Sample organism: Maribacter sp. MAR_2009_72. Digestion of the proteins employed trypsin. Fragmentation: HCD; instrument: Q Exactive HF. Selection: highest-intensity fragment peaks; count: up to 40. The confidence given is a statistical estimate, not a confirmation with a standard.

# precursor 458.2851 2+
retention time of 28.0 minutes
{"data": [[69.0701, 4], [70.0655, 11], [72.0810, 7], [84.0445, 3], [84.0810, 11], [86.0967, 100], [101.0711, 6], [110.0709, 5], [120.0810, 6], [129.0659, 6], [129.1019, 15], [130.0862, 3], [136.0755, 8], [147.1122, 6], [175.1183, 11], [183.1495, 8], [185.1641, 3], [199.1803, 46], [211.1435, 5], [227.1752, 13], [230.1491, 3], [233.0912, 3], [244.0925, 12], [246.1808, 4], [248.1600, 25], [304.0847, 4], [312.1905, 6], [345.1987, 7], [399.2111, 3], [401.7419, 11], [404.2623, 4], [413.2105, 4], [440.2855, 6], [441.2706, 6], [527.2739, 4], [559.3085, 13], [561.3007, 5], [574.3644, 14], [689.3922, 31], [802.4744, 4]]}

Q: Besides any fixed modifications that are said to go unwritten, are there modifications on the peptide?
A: None to report.

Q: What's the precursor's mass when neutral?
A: 914.556 Da, the result of (m/z minus 1.00728) times 2.

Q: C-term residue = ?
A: K, lysine.

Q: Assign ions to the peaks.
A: y1 147.1122, y3 404.2623, y5 574.3644, y6 689.3922, y6++ 345.1987, y7 802.4744, y7++ 401.7419, b2 227.1752, y1-H2O 129.1019, y1-NH3 130.0862, a2 199.1803, imm K-NH3 84.0810, imm L/I 86.0967

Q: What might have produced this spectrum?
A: {"ILDGITRK": "98%"}

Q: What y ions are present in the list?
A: y1, y3, y5, y6 and y7.

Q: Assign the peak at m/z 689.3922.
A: Ion: y6. m/z: 689.3922. Corresponds to the last 6 residues (DGITRK), charge 1+.

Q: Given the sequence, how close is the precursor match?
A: Using the theoretical m/z of 458.2847, one obtains an error of +0.8 ppm.